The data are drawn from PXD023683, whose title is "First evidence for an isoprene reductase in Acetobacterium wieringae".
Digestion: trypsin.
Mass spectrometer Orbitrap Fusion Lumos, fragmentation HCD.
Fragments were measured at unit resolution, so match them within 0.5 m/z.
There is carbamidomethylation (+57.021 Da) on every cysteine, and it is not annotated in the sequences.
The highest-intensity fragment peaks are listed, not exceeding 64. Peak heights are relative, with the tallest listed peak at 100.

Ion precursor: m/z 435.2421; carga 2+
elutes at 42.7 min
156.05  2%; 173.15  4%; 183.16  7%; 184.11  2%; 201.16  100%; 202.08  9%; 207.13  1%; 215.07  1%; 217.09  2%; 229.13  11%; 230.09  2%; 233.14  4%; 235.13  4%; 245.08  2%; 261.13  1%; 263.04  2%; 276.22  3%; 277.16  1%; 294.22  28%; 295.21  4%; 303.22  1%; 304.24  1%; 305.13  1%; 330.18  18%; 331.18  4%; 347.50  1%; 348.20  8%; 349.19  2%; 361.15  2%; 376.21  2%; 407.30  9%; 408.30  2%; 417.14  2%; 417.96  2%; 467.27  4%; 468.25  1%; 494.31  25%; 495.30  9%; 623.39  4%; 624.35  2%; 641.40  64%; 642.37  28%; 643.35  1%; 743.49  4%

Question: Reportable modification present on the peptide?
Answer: The answer is no.

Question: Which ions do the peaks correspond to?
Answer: y2 +FK 294.22, y3 +L 407.30, y4 +S 494.31, y5 +F 641.40, b2 +DL 229.13, y2-H2O 276.22, y5-H2O 623.39, a2 201.16, a3 348.20, y3 iso1 408.30, y4 iso1 495.30, y5 iso1 642.37

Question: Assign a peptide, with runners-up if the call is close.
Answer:
1. DLFSLFK (95%)

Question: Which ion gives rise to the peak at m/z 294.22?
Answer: m/z 294.22 is y2: the last 2 residues (FK), charge 1+.